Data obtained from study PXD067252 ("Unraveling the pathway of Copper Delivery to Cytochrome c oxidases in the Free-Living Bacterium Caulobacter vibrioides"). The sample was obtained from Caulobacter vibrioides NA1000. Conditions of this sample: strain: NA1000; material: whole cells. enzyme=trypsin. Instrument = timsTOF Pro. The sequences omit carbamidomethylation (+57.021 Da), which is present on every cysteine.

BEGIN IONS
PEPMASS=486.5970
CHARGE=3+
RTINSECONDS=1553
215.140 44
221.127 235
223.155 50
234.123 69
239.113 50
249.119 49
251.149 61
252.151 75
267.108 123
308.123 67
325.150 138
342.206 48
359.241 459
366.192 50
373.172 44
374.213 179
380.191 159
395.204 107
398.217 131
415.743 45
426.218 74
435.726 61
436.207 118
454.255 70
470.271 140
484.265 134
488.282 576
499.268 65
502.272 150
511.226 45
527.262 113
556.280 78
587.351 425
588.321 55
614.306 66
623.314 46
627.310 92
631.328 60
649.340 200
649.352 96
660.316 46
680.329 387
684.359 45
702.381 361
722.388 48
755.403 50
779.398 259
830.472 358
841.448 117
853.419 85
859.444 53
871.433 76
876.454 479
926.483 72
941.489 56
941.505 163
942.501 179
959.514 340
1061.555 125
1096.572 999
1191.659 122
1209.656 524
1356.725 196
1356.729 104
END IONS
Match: TFLHEKDVEIAR 99%
Modifications: none | Elemental formula: C65H104N18O20 | Calculated mass: 1456.7674 Da | Mass error: +1.2 ppm | Backbone bonds with an ion: 9 of 11 | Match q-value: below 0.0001 | Species: Caulobacter vibrioides | Stretches of unproven order: I10-R12
Peak annotations: a2 221.13, int LH-CO 223.16, int HE-CO 239.11, b2 249.12, int LH 251.15, int HE 267.11, y3 359.24, int EKD 373.17, int LHE 380.19, int HEK 395.20, int FLH 398.22, y7²⁺ 415.74, y4-H2O 470.27, y4 488.28, b4 499.27, int FLHE 527.26, y5 587.35, y6-H2O 684.36, y6 702.38, y7 830.47, b7-H2O 853.42, b7 871.43, y8-H2O 941.51, y8-NH3 942.50, y8 959.51, y9 1096.57, y10-H2O 1191.66, y10 1209.66, y11 1356.73